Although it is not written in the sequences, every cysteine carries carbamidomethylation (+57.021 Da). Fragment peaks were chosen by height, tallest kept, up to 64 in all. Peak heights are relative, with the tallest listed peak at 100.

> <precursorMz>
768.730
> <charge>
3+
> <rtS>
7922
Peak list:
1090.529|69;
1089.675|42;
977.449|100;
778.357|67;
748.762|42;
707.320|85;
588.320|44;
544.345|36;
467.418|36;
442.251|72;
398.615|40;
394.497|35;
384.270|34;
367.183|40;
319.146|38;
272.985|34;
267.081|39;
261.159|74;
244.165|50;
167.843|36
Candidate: IFLLGLGDNEAAIAQASNEETK, highly likely, 90%
Chemical formula: C100H162N26O36
Monoisotopic mass: 2303.1645 Da
Share of listed intensity explained: 43%
Cleavages seen: 6 of 21
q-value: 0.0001
Species: Sparus aurata
Interpreted peaks: y6 = 707.320; y7 = 778.357; y9 = 977.449; y10 = 1090.529; b2 = 261.159; b5 = 544.345

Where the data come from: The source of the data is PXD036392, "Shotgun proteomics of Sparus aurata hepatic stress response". Material from Sparus aurata was analysed. Sample details: material: liver; trial: net handling; time: 45 days. The protease used was trypsin. The instrument was Q Exactive.